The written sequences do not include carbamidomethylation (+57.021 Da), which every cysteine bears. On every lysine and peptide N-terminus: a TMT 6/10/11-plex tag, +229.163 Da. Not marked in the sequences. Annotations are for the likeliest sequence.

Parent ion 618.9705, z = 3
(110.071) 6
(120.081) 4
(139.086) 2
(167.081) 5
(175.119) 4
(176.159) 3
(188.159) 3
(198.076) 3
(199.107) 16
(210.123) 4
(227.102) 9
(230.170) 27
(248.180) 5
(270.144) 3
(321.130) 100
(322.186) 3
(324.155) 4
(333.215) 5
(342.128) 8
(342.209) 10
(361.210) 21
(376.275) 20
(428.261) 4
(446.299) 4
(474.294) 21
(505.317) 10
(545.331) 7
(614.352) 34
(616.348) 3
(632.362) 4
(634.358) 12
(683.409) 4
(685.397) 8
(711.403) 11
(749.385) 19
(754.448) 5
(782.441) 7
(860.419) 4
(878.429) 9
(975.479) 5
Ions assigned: 614.352: b_4-H3PO4 | 230.170: intact tag | 361.210: b_1 | 474.294: b_2 | 376.275: y_1 | 749.385: y_4 | 199.107: int(PE-CO) | 634.358: y_3 | 711.403: b_5-H3PO4 | 505.317: y_2 | 227.102: int(PE) | 878.429: y_5 | 342.128: int(PED) | 782.441: b_6-H3PO4 | 545.331: b_3 | 333.215: a_1 | 975.479: y_6 | 446.299: a_2 | 860.419: y_5-H2O | 616.348: y_3-H2O
Candidate: MLAS[Phospho]PAPEDEEK (confidence 0.99)
PTMs: phosphorylation on S4
Mass error: +0.5 ppm
Share of listed intensity explained: 58%
Cleavages seen: 9 of 11
Species: Homo sapiens
Residues the ladder does not order: S4-A6

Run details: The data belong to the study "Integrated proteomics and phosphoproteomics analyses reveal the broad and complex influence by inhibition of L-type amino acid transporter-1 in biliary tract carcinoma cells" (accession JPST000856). The biological source of the sample is Homo sapiens. The sample: strain: KKU-100; material: biliary tract cancer cells; extract: IMAC phosphopeptide enrichment. Proteolytic enzyme: trypsin. Instrument | Q Exactive.